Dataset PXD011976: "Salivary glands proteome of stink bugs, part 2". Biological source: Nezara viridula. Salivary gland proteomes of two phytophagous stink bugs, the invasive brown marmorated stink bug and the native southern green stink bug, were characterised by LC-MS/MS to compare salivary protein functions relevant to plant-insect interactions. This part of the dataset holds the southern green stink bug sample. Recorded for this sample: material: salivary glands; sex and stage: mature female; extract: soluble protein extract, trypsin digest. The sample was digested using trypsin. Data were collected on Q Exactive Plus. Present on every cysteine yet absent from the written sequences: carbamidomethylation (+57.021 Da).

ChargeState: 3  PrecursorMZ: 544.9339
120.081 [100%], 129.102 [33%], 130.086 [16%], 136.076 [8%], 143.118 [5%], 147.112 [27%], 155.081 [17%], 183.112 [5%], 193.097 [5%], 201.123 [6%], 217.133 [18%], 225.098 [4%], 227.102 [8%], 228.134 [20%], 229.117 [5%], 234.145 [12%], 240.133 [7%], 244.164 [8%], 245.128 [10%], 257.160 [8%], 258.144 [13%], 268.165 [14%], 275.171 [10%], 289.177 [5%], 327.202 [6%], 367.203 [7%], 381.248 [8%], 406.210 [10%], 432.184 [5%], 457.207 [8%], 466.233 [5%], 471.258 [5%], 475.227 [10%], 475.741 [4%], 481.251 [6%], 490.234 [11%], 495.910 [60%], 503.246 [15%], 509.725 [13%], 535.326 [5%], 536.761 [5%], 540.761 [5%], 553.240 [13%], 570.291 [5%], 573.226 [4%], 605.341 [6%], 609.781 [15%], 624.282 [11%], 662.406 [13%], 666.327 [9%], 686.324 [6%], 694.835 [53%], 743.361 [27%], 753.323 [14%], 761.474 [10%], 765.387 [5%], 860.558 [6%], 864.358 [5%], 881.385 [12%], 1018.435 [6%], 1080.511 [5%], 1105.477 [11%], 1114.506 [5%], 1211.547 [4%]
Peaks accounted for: 147.11 -> y1 +K | 275.17 -> y2 +Q | 406.21 -> y3 +M | 624.28 -> y5 +SM | 753.32 -> y6 +E | 881.39 -> y7 +Q | 1018.44 -> y8 +H | 509.73 -> y8^2 | 1105.48 -> y9 +S | 553.24 -> y9^2 | 609.78 -> y10^2 +L | 666.33 -> y11^2 +L | 694.84 -> y12^2 +G | 743.36 -> y13^2 +P | 495.91 -> y13^3 | 245.13 -> b2 +FP | 129.10 -> y1-H2O | 130.09 -> y1-NH3 | 257.16 -> y2-H2O | 258.14 -> y2-NH3 | 864.36 -> y7-NH3 | 686.32 -> y12-NH3^2 | 217.13 -> a2 | 155.08 -> int(PG) | 183.11 -> int(LS-H2O) | 201.12 -> int(LS) | 225.10 -> int(SH) | 268.17 -> int(PGL) | 381.25 -> int(PGLL) | 605.34 -> int(PGLLSH) | 120.08 -> imm. F
Candidate: FPGLLSHQESMMQK, probability 0.99
Modified residues: none
Molecular formula: C71H113N19O21S2
Calculated mass: 1631.7800 Da
Explained intensity: 70%
Source protein: Large ribosomal subunit protein uL1 (NEZAVI_LOCUS11358, A0A9P0MPK4)
Taxon: Nezara viridula
Observed mass: 1631.780 Da
Order not shown by the fragments: S10-M11